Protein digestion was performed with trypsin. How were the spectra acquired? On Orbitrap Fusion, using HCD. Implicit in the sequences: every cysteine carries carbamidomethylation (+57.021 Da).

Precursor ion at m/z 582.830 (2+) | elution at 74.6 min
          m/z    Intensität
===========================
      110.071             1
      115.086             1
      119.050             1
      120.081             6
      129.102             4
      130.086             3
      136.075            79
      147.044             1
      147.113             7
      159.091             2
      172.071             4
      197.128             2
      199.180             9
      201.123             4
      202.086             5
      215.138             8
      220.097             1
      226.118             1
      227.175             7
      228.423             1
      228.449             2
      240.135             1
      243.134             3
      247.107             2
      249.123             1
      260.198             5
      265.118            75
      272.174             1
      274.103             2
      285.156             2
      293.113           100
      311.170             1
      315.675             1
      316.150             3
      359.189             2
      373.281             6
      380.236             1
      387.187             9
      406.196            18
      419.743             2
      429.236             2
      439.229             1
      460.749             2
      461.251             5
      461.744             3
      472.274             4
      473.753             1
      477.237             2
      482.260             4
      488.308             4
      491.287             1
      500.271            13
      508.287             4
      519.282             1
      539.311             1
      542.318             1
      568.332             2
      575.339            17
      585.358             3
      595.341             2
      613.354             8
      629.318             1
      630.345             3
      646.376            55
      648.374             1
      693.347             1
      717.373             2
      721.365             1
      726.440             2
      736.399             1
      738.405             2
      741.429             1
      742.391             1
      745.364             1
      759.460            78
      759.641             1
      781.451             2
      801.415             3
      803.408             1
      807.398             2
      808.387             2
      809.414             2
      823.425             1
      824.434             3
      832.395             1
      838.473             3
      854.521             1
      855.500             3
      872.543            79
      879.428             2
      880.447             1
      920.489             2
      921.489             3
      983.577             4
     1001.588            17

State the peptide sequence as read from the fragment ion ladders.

Precursor m/z 582.830, charge 2+, neutral mass 1163.645 Da.

y-ion series, C-terminus onward, starting at 19.018 (water plus a proton):
y1 147.113: +128.095 = K
y2 260.198: +113.085 = L/I
y3 373.281: +113.083 = L/I
y4 488.308: +115.027 = D
y5 575.339: +87.031 = S
y6 646.376: +71.037 = A
y7 759.460: +113.084 = L/I
y8 872.543: +113.083 = L/I
y9 1001.588: +129.045 = E
MH+ minus the last y ion: 163.06 = Y

b-ion ladder, read starting at the N-terminus, from a single proton (1.007):
b2 293.113: +292.106 = a gap (could be E + Y, in either order)
b3 406.196: +113.083 = L/I
b4 519.282: +113.086 = L/I

The spectrum is assigned to YEILASDLLK, calculated mass 1163.644 Da. The ladders do not distinguish L from I.

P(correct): 99%
Explained peaks:
mz,ion
293.113,b2
872.543,y8
136.075,imm Y
759.460,y7
265.118,a2
646.376,y6
406.196,b3
1001.588,y9
575.339,y5
199.180,int(IL-28)
387.187,int(LASD)
215.138,int(EI-28)
147.113,y1
227.175,int(IL)
373.281,y3
260.198,y2
488.308,y4
983.577,y9-18
129.102,y1-18
130.086,y1-17
316.150,int(SDL)
243.134,int(EI)
274.103,int(ASD)
429.236,int(SDLL)
491.287,a4
380.236,y7^2+
519.282,b4